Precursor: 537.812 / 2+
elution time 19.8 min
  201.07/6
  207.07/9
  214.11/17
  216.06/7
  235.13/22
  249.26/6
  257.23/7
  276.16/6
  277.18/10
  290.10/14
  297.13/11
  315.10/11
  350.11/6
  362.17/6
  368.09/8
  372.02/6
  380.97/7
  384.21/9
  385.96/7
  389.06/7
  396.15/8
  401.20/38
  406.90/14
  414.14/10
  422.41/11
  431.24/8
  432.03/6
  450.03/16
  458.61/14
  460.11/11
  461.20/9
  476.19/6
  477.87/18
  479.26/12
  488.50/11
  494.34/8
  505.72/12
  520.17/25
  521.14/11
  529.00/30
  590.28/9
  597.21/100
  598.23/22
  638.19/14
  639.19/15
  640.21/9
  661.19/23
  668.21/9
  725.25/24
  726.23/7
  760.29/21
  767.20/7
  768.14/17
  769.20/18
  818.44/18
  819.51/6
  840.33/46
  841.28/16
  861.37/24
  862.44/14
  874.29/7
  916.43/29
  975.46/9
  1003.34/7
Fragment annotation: {"362.17": "y3", "590.28": "y5", "760.29": "y7", "380.97": "y7^2", "861.37": "y8", "431.24": "y8^2", "975.46": "y9", "214.11": "b2", "315.10": "b3", "372.02": "b4", "257.23": "y2-H2O", "297.13": "b3-H2O", "597.21": "b6-NH3", "529.00": "p-H2O^2", "598.23": "b6-NH3 13C", "862.44": "y8 13C"}
Possible identities:
#1 VNTGIEVSKK - 0.99
Modifications: none | Chemical formula: C46H83N13O16 | Monoisotopic mass: 1073.6081 Da | Explained intensity: 32% | Backbone bonds with an ion: 6 of 9 | Taxon: Bacillus subtilis | Neutral mass: 1073.609 Da

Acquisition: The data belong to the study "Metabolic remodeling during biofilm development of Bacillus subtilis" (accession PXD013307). The sample comes from Bacillus subtilis subsp. subtilis NCIB 3610 = ATCC 6051 = DSM 10. Experimental condition: strain: NCIB 3610; material: pellicle biofilm cells; time: 28 h. The protease used was trypsin. Tandem mass spectra were obtained by HCD. Fragments were measured at unit resolution, so match them within 0.5 m/z.